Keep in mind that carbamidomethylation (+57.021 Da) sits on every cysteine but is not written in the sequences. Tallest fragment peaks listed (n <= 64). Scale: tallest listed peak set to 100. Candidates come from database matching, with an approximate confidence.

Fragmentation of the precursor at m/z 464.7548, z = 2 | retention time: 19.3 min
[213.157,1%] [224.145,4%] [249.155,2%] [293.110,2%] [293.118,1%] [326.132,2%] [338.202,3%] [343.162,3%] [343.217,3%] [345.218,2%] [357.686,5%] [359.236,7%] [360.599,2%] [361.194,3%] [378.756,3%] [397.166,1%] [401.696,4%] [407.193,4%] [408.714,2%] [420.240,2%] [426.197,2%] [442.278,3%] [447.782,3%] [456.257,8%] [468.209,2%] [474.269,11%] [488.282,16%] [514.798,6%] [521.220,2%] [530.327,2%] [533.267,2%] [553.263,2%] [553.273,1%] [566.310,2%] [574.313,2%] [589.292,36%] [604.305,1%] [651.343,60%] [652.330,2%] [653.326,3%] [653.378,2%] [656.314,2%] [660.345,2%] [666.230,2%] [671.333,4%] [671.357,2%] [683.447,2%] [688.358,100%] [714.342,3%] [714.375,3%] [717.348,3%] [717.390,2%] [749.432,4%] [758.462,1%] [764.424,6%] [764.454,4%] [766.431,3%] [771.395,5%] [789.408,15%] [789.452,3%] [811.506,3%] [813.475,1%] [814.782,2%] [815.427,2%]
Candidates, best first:
#1 (+26.02)-LTVDEAVR	85%
Modifications: an acetaldehyde adduct on the N-terminus; Theoretical neutral mass: 927.5025 Da; Precursor error: -8.1 ppm; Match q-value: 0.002; Taxon: Homo sapiens; Order not fixed by the main ion series: A6-R8
Ion assignments: {"213.157": "a2", "345.218": "y3", "456.257": "y4-H2O", "474.269": "y4", "589.292": "y5", "671.333": "y6-NH3", "688.358": "y6", "771.395": "y7-H2O", "789.408": "y7"}

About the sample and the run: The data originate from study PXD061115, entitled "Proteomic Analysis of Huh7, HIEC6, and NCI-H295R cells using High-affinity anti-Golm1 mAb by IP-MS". The sample derives from Homo sapiens. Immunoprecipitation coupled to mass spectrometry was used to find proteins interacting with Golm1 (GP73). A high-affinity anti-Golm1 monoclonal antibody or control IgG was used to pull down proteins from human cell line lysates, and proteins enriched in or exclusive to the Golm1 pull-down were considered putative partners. Proteolysis: trypsin. Measured on Bruker Daltonics timsTOF series.